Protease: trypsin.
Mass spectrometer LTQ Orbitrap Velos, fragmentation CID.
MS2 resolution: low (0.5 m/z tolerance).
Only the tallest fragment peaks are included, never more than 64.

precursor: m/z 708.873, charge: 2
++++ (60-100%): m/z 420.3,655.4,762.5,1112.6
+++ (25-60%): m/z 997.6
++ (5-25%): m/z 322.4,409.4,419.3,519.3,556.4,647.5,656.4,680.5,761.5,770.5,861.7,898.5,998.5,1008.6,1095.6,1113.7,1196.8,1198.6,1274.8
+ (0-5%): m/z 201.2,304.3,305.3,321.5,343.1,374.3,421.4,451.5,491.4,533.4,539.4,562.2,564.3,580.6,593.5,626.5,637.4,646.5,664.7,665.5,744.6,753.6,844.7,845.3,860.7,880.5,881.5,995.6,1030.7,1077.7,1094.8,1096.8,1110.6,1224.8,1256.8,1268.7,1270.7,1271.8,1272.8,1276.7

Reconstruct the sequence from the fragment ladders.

The 2+ precursor at m/z 708.873 corresponds to a neutral mass of 1415.731 Da.

From a start of water plus a proton (19.018), the y ions read from the C-terminal end:
y2 322.4: +303.4 = a gap that fits F + R, or M(+15.99) + R (order open)
y3 409.4: +87.0 = S
y4 556.4: +147.0 = F
y5 655.4: +99.0 = V
y6 770.5: +115.1 = D
y7 898.5: +128.0 = Q
y8 997.6: +99.1 = V
The gap from the last y ion to the whole peptide (MH+) is 419.1, which corresponds to D with the terminal +304.21

b ions read from the N-terminal end; the starting point is a proton (1.007):
b1 420.3: +419.3 = D with the terminal +304.21
b2 519.3: +99.0 = V
b3 647.5: +128.2 = Q
b4 762.5: +115.0 = D
b5 861.7: +99.2 = V
b6 1008.6: +146.9 = F
b7 1095.6: +87.0 = S
Last b ion to MH+ minus water: 303.1 = a gap that fits F + R, or M(+15.99) + R (order open)

Reading, N- to C-terminus: [iTRAQ8plex]-DVQDVFS[303.4] (unresolved stretches are given as masses).

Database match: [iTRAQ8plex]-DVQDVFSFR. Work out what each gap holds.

The gap of 303.4 is FR, calculated 303.170.
Total: 1415.735 Da calculated, 1415.731 Da from the precursor.

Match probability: 99%
Ion assignments:
y2-H2O 304.3
y2-NH3 305.3
y2 322.4
y3 409.4
b1 420.3
b1 isotope 421.4
a2 491.4
b2 519.3
y4-NH3 539.4
y4 556.4
y5-H2O 637.4
b3 647.5
y5 655.4
y5 isotope 656.4
b4-H2O 744.6
y6-NH3 753.6
b4 762.5
y6 770.5
b5 861.7
y7-H2O 880.5
y7-NH3 881.5
y7 898.5
y8 997.6
y8 isotope 998.5
b6 1008.6
b7-H2O 1077.7
b7 1095.6
b7 isotope 1096.8
b8-H2O 1224.8